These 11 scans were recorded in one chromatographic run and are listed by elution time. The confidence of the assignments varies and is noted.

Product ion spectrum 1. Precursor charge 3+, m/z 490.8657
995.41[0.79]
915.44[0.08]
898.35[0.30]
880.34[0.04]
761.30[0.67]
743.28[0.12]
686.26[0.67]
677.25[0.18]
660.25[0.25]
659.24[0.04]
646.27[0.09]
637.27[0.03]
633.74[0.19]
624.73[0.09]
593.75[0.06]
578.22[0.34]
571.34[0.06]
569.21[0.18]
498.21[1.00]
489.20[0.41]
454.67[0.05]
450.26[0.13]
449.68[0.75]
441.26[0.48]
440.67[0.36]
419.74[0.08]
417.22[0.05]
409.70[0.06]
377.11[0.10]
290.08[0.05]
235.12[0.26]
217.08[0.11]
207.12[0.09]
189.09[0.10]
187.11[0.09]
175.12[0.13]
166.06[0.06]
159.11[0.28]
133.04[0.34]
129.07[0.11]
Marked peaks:
  175.12 y1 +R
  417.22 y3 +QN
  660.25 y4 +Y[Phospho]
  761.30 y5 +T
  898.35 y6 +H
  449.68 y6 2+
  995.41 y7 +P
  498.21 y7 2+
  578.22 y8 2+ +C[Carbamidomethyl]
  686.26 y10 2+ +SE
  187.11 b2 +VS
  743.28 y5-H2O
  880.34 y6-H2O
  440.67 y6-H2O 2+
  489.20 y7-H2O 2+
  569.21 y8-H2O 2+
  633.74 y9-H2O 2+
  677.25 y10-H2O 2+
  159.11 a2
  189.09 internal SE-CO
  207.12 internal PH-CO
  217.08 internal SE
  235.12 internal PH
  290.08 internal EC[Carbamidomethyl]
  377.11 internal SEC[Carbamidomethyl]
  133.04 immonium C(cam)
Peptide call: VSEC[Carbamidomethyl]PHTY[Phospho]QNR (confidence 99%)
From protein: Receptor-type tyrosine-protein kinase FLT3 (FLT3, P36888)
Neutral mass: 1469.575 Da

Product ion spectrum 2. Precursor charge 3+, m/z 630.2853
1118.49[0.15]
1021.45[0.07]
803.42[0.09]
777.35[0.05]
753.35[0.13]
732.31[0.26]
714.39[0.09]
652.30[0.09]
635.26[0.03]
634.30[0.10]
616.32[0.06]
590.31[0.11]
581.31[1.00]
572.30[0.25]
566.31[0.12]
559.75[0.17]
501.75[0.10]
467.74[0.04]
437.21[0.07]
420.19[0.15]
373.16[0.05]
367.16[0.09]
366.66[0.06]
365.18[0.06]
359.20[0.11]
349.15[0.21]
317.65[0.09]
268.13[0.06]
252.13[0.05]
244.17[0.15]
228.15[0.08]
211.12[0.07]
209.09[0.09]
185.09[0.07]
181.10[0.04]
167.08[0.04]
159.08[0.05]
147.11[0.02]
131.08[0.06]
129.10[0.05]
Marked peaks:
  147.11 y1 +K
  244.17 y2 +P
  635.26 y5 +HSS[Phospho]
  732.31 y6 +P
  366.66 y6 2+
  1021.45 y9 +STT
  1118.49 y10 +P
  559.75 y10 2+
  129.10 y1-H2O
  209.09 b2-NH3
  367.16 b4-NH3
  437.21 b5-H2O
  652.30 b7-H2O
  753.35 b8-H2O
Peptide call: QPASAQSTPSTTPHSS[Phospho]PK (confidence 70%); or QPASAQSTPSTTPHS[Phospho]SPK (confidence 20%)
From protein: Putative monooxygenase p33MONOX (KIAA1191, Q96A73)
Neutral mass: 1887.834 Da

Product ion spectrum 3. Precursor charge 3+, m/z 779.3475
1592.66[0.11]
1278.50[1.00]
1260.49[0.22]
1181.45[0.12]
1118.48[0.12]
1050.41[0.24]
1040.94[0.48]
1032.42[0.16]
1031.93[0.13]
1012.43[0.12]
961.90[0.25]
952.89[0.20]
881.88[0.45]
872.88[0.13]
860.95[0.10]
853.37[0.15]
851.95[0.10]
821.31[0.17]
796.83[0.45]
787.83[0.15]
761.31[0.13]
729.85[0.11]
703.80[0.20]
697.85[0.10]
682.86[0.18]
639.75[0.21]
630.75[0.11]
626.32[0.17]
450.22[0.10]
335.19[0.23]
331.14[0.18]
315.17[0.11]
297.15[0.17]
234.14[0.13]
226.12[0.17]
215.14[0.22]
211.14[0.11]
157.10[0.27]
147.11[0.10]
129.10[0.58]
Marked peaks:
  147.11 y1 +K
  234.14 y2 +S
  335.19 y3 +T
  450.22 y4 +D
  821.31 y6 +Y[Phospho]Q
  1050.41 y8 +TQ
  1181.45 y9 +M
  1278.50 y10 +P
  639.75 y10 2+
  703.80 y11 2+ +K
  761.31 y12 2+ +D
  1592.66 y13 +A
  796.83 y13 2+
  853.37 y14 2+ +I
  881.88 y15 2+ +G
  961.90 y16 2+ +C[Carbamidomethyl]
  1012.43 y17 2+ +T
  1040.94 y18 2+ +G
  157.10 b2 +VG
  1260.49 y10-H2O
  630.75 y10-H2O 2+
  787.83 y13-H2O 2+
  872.88 y15-H2O 2+
  952.89 y16-H2O 2+
  1031.93 y18-H2O 2+
  129.10 a2
  315.17 internal ADK
  331.14 internal C[Carbamidomethyl]GI
Peptide call: VGVGTC[Carbamidomethyl]GIADKPMTQY[Phospho]QDTSK (confidence 99%)
From protein: Survival of motor neuron-related-splicing factor 30 (SMNDC1, O75940)
Neutral mass: 2335.021 Da

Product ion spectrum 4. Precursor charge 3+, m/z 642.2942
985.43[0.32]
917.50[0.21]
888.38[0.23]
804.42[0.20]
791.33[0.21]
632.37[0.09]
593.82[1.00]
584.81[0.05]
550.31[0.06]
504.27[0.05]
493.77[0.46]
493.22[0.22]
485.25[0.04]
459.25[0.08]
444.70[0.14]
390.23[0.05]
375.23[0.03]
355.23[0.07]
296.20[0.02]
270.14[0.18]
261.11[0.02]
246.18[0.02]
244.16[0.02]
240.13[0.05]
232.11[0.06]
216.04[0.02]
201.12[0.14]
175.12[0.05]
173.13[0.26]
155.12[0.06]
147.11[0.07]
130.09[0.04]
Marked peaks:
  147.11 y1 +K
  246.18 y2 +V
  390.23 y4 +GS
  791.33 y7 +SAY[Phospho]
  888.38 y8 +P
  444.70 y8 2+
  985.43 y9 +P
  493.22 y9 2+
  201.12 b2 +LS
  130.09 y1-NH3
  296.20 b3-H2O
  173.13 a2
  216.04 immonium Y(ph)
Peptide call: LSLEGDHSTPPSAY[Phospho]GSVK (confidence 90%)
Neutral mass: 1923.861 Da

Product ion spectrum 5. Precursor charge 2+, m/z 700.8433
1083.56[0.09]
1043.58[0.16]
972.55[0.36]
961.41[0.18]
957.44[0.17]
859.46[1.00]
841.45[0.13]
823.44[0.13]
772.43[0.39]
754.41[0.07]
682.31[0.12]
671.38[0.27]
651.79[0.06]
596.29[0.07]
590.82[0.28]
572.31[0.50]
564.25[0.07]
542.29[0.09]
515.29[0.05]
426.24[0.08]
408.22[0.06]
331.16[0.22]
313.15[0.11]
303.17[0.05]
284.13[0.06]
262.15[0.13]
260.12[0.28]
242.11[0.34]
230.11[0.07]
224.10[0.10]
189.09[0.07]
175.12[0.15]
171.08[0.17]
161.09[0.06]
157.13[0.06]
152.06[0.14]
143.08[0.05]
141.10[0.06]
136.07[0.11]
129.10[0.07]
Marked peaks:
  175.12 y1 +R
  262.15 y2 +S
  957.44 y9
  189.09 b2 +TS
  260.12 b3 +A
  331.16 b4 +A
  515.29 y5-H3PO4
  572.31 y6-H3PO4
  671.38 y7-H3PO4
  772.43 y8-H3PO4
  859.46 y9-H3PO4
  972.55 y10-H3PO4
  1043.58 y11-H3PO4
  171.08 b2-H2O
  242.11 b3-H2O
  313.15 b4-H2O
  426.24 b5-H2O
  161.09 a2
  303.17 a4
  143.08 internal AA
  230.11 internal SAA
Peptide call: TSAALSTVGS[Phospho]AISR (confidence 95%)
From protein: Tumor protein D54 (TPD52L2, O43399)
Neutral mass: 1399.672 Da

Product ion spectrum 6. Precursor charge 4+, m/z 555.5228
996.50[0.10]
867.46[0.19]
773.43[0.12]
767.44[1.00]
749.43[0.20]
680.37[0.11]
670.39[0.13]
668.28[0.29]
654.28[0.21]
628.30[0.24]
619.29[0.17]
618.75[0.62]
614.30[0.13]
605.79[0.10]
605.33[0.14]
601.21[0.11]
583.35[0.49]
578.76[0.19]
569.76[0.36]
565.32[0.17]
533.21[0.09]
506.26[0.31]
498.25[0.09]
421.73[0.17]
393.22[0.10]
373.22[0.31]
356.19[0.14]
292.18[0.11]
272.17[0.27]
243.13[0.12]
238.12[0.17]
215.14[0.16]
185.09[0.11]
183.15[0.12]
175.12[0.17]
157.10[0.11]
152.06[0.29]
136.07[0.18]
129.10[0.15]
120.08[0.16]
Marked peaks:
  175.12 y1 +R
  373.22 y3 +PT
  583.35 y5 +PL
  292.18 y5 2+
  670.39 y6 +S
  767.44 y7 +P
  356.19 y3-NH3
  749.43 y7-H2O
  533.21 b8-H2O 2+
  578.76 b10-H3PO4 2+
  618.75 b10-H2O 2+
  628.30 b11-H3PO4 2+
  668.28 b11-H2O 2+
  157.10 internal PS-CO
  185.09 internal PS
Peptide call: ERS[Phospho]PS[Phospho]PLRGNVVPSPLPTR (confidence 90%)
From protein: Calcium-regulated heat-stable protein 1 (CARHSP1, Q9Y2V2)
Neutral mass: 2218.062 Da

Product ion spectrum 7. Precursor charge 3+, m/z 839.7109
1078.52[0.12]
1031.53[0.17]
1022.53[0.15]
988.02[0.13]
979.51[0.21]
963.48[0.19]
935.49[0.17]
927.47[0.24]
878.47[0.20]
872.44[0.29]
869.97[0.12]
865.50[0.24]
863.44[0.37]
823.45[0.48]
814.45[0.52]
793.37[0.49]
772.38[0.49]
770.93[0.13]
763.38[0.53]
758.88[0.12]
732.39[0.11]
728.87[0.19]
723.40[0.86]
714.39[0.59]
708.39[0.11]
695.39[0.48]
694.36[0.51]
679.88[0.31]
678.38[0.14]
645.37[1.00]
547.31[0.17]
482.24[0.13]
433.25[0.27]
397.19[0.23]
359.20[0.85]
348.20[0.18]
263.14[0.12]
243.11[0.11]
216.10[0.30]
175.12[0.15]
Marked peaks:
  175.12 y1 +R
  359.20 y3 +PS
  793.37 y6 +PRT[Phospho]
  397.19 y6 2+
  963.48 y8 +AV
  482.24 y8 2+
  694.36 y12 2+
  695.39 y6-H3PO4
  348.20 y6-H3PO4 2+
  865.50 y8-H3PO4
  433.25 y8-H3PO4 2+
  547.31 y10-H3PO4 2+
  645.37 y12-H3PO4 2+
  728.87 y13-H3PO4 2+
  772.38 y14-H3PO4 2+
  872.44 y16-H3PO4 2+
  216.10 internal QS
  243.11 internal NQ
Peptide call: AGMSSNQSISS[Phospho]PVLDAVPRT[Phospho]PSR (confidence 85%); or another sequence or form (confidence 15%)
From protein: Serine/arginine repetitive matrix protein 2 (SRRM2, Q9UQ35)
Neutral mass: 2516.111 Da

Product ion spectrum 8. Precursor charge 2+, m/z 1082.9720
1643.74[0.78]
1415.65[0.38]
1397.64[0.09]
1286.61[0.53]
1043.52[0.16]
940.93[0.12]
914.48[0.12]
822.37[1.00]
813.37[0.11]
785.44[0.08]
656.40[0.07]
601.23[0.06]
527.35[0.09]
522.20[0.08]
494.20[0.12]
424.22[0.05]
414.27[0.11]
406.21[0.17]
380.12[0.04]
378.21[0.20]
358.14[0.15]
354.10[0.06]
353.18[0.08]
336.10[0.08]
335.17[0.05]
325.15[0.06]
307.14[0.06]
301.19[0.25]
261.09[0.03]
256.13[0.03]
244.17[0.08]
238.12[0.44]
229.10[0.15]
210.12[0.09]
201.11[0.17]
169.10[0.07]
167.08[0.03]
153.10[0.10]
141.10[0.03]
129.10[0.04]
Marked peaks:
  244.17 y2 +PK
  301.19 y3 +G
  414.27 y4 +L
  527.35 y5 +L
  656.40 y6 +E
  785.44 y7 +E
  914.48 y8 +E
  1043.52 y9 +E
  1286.61 y12 +GGE
  1415.65 y13 +E
  1643.74 y15 +PM
  822.37 y15 2+
  354.10 b3 +VSS[Phospho]
  522.20 b5 +PA
  129.10 y1-H2O
  1397.64 y13-H2O
  813.37 y15-H2O 2+
  940.93 y18-H3PO4 2+
  256.13 b3-H3PO4
  336.10 b3-H2O
  353.18 b4-H3PO4
  424.22 b5-H3PO4
  494.20 a5
  201.11 internal PM-CO
  229.10 internal PM
  261.09 internal ME
  358.14 internal PME
  601.23 internal PMEGGE
Peptide call: VSS[Phospho]PAPMEGGEEEEELLGPK (confidence 98%)
From protein: AT-rich interactive domain-containing protein 1A (ARID1A, O14497)
Neutral mass: 2163.929 Da

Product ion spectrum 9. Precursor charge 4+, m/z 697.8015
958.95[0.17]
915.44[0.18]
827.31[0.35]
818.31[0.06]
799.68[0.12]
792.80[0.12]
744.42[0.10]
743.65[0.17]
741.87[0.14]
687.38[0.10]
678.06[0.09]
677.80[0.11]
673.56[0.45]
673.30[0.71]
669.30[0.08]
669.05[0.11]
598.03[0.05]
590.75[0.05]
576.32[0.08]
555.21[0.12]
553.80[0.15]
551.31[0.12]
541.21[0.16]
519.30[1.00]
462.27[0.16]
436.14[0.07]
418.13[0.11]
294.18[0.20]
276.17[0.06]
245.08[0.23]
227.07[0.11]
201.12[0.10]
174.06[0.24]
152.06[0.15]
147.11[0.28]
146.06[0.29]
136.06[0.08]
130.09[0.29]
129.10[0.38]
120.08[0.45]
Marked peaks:
  147.11 y1 +K
  294.18 y2 +F
  462.27 y4 +PA
  687.38 y6 +PQ
  519.30 y9 2+ +PPR
  129.10 y1-H2O
  130.09 y1-NH3
  276.17 y2-H2O
  553.80 y10-H3PO4 2+
  741.87 y14-H3PO4 2+
  673.30 parent-H3PO4 4+
  227.07 internal ED-H2O
  245.08 internal ED
  576.32 internal PPRPQ
  120.08 immonium F
  673.56 parent-H3PO4 4+ iso1
Peptide call: MEDLDQS[Phospho]PLVSSSDS[Phospho]PPRPQPAFK (confidence 80%); or another sequence or form (confidence 20%)
Neutral mass: 2787.177 Da

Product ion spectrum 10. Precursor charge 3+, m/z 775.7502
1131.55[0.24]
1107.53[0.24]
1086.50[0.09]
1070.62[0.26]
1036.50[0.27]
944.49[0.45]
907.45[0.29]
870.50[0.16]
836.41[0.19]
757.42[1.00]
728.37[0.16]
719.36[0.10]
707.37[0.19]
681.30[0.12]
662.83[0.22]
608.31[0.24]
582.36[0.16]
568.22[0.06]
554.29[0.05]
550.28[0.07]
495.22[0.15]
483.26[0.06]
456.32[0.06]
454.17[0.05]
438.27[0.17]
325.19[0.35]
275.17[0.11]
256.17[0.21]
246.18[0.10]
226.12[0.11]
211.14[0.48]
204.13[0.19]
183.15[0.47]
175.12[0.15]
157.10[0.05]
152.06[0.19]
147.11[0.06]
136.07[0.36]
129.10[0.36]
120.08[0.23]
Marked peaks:
  147.11 y1 +K
  204.13 y2 +G
  275.17 y3 +A
  757.42 y8
  870.50 y9 +L
  1070.62 y11 +SL
  944.49 y17 2+
  211.14 b2 +IP
  438.27 b4 +LN
  728.37 b12 2+
  129.10 y1-H2O
  662.83 b11-H2O 2+
  719.36 b12-H2O 2+
  183.15 a2
  325.19 internal PLN
  454.17 internal PY[Phospho]L
  483.26 internal PASNL
  554.29 internal PASNLA
  568.22 internal LNPY[Phospho]
  681.30 internal PY[Phospho]LNL
Peptide call: IPLNPY[Phospho]LNLHSLLPASNLAGK (confidence 90%)
From protein: Isoform 2 of Ribonucleoprotein PTB-binding 1 (RAVER1, Q8IY67-2)
Neutral mass: 2324.229 Da

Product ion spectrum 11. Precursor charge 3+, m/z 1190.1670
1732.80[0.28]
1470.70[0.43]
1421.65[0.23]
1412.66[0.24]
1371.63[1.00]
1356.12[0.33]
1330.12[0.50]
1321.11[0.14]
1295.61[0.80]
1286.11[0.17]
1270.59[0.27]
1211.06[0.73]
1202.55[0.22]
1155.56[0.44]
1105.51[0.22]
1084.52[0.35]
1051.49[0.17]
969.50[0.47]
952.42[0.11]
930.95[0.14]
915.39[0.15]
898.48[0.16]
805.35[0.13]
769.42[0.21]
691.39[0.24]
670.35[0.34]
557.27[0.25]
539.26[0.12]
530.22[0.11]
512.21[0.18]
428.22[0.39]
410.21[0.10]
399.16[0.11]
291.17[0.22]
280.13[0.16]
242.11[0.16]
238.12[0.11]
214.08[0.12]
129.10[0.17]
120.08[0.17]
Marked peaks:
  291.17 y3 +SGK
  428.22 y4 +H
  557.27 y5 +E
  670.35 y6 +L
  769.42 y7 +V
  969.50 y9 +AE
  1084.52 y10 +D
  1155.56 y11 +A
  1270.59 y12 +D
  1371.63 y13 +T
  1470.70 y14 +V
  1732.80 y16 +DF
  930.95 y17 2+ +K
  1105.51 y19 2+ +WY
  1295.61 y23 2+
  129.10 y1-H2O
  410.21 y4-H2O
  539.26 y5-H2O
  1202.55 y21-H2O 2+
  1330.12 y24-H3PO4 2+
  242.11 b3-H2O
  530.22 b6-H3PO4
  399.16 internal PDW
  805.35 internal PDWYKD
  120.08 immonium F
Peptide call: ATSSS[Phospho]NPSS[Phospho]PAPDWYKDFVTDADAEVLEHSGK (confidence 30%); or ATS[Phospho]SSNPSS[Phospho]PAPDWYKDFVTDADAEVLEHSGK (confidence 20%); or ATSS[Phospho]SNPSS[Phospho]PAPDWYKDFVTDADAEVLEHSGK (confidence 15%); or ATSSSNPS[Phospho]S[Phospho]PAPDWYKDFVTDADAEVLEHSGK (confidence 15%); or another sequence or form (confidence 20%)
Neutral mass: 3567.479 Da

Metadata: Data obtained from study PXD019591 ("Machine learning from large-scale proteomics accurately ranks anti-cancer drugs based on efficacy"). Source organism: Homo sapiens. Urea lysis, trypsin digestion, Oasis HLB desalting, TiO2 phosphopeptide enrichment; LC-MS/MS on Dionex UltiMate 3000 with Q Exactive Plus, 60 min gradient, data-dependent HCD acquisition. Conditions of this sample: material: cancer cell line. Protease for the digest: trypsin. MS instrument: Q Exactive Plus.